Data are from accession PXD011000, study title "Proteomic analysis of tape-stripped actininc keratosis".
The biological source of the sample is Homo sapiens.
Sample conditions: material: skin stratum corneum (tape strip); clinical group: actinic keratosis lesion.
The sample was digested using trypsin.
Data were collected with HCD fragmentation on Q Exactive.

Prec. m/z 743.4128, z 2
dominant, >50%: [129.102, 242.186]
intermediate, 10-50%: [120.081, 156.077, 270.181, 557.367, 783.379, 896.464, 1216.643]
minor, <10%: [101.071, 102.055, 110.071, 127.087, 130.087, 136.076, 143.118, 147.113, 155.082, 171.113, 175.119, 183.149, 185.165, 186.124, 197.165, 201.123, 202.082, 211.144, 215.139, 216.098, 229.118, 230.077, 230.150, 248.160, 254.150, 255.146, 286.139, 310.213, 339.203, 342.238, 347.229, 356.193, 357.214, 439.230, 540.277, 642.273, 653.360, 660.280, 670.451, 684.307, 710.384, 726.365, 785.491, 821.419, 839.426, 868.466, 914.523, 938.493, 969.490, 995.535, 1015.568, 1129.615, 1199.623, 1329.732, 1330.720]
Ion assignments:
immonium E 102.055
a1 129.102
y1-NH3 130.087
y1 147.113
internal-LP-CO 183.149
internal-LS 201.123
internal-SN 202.082
internal-LP 211.144
internal-NT 216.098
internal-DL 229.118
y2-H2O 230.150
a2 242.186
y2 248.160
b2 270.181
internal-PLV 310.213
b3-H2O 339.203
y3 347.229
b3 357.214
y5 557.367
y6 670.451
y8 914.523
y9 1015.568
y10 1129.615
y11-NH3 1199.623
y11 1216.643
y12 1329.732
Peptide matches: {"[Carbamidomethyl]-VLSNTEDLPLVTK": "85%", "another sequence or form": "15%"}
Elemental formula: C65H112N16O23
Explained intensity: 67%
Order not shown by the fragments: E6-D7, P9-L10